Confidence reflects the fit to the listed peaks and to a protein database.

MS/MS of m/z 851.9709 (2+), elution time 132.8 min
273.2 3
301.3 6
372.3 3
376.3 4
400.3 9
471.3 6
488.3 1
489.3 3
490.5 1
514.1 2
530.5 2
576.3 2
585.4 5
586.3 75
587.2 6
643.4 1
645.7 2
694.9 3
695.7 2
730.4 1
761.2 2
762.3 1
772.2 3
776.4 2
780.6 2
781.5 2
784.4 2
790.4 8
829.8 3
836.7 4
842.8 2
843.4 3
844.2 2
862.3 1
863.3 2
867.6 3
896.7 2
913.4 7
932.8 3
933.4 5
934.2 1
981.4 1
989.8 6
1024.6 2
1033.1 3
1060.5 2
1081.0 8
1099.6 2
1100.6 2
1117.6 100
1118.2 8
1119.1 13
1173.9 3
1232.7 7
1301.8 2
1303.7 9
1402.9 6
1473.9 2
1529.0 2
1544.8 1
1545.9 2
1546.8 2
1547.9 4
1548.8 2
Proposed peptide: [+229.1629]-AVADPTEFLQNLR (prob. 99%)
Mods: a TMT 6/10/11-plex tag on the N-terminus; Chemical formula: C73[13C]4H124N19[15N]O23; Theoretical neutral mass: 1701.9253 Da; Intensity explained: 67%; Bond coverage: 9 of 12; Protein match: F/Y-rich N-terminus family protein (PAPYR_6236, A0ABQ8UIT3); Protein positions: 154-166; Organism: Paratrimastix pyriformis; Measured neutral mass: 1701.927 Da; Order taken from the database: P5-T6, Q10-L12
Fragment assignments: a1 = 273.2 | b1 = 301.3 | a2 = 372.3 | b2 = 400.3 | b3 = 471.3 | b4 = 586.3 | b4 13C = 587.2 | y5 = 643.4 | b6 = 784.4 | y6 = 790.4 | b7 = 913.4 | b8 = 1060.5 | y9-NH3 = 1100.6 | y9 = 1117.6 | b9 = 1173.9 | y10 = 1232.7 | y11 = 1303.7 | y12 = 1402.9 | b12 = 1529.0

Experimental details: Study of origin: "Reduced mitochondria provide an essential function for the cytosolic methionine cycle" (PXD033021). Species: Paratrimastix pyriformis. Recorded for this sample: material: cells; tmt channels: differential centrifugation subcellular fractions (LOPIT). Protease used: trypsin. Spectra from Orbitrap Fusion, fragmentation method CID. MS2 resolution: low (0.5 m/z tolerance).